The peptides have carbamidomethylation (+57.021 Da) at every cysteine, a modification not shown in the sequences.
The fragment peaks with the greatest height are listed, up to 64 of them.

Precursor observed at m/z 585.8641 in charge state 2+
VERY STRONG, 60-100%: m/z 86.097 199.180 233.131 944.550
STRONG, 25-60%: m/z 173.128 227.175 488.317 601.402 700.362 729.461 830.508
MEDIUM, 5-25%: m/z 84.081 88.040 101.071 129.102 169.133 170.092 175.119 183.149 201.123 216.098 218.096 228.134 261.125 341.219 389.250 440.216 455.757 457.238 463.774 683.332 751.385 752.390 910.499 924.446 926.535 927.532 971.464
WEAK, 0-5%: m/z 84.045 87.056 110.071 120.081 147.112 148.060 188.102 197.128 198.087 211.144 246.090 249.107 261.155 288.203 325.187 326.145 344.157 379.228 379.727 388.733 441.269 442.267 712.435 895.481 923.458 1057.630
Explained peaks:
175.119	y1 +R
288.203	y2 +L
389.250	y3 +T
488.317	y4 +V
601.402	y5 +I
729.461	y6 +Q
830.508	y7 +T
944.550	y8 +N
1057.630	y9 +I
227.175	b2 +LI
341.219	b3 +N
442.267	b4 +T
712.435	y6-NH3
926.535	y8-H2O
927.532	y8-NH3
463.774	y8-H2O++
199.180	a2
173.128	int. VT-CO
188.102	int. NT-CO
198.087	int. NT-H2O
201.123	int. VT
216.098	int. NT
228.134	int. IN
326.145	int. NTQ-H2O
344.157	int. NTQ
457.238	int. INTQ
84.045	imm. Q-NH3
86.097	imm. L/I
87.056	imm. N
101.071	imm. Q
Top hit: LINTQIVTLR (prob. 0.99)
Modified residues: none | Chemical formula: C52H95N15O15 | Precursor error: +0.4 ppm | Explained intensity: 62% | Backbone bonds with an ion: 9 of 9 | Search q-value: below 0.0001 | Protein match: NAD-dependent epimerase/dehydratase (BATR1942_02400, A0ABN3Z690) | Organism: Bacillus atrophaeus | Measured neutral mass: 1169.714 Da

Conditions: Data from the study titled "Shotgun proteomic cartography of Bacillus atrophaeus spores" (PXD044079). Origin (species): Bacillus atrophaeus ATCC 9372. Spore proteins briefly migrated on SDS-PAGE, excised as a single band, trypsin digested, and analysed by LC-MS/MS on a Q Exactive HF. Conditions of this sample: strain: ATCC 9372; material: spores; extract: SDS-PAGE single band, trypsin digest. The digesting enzyme was trypsin. What were the spectra measured on? Q Exactive HF.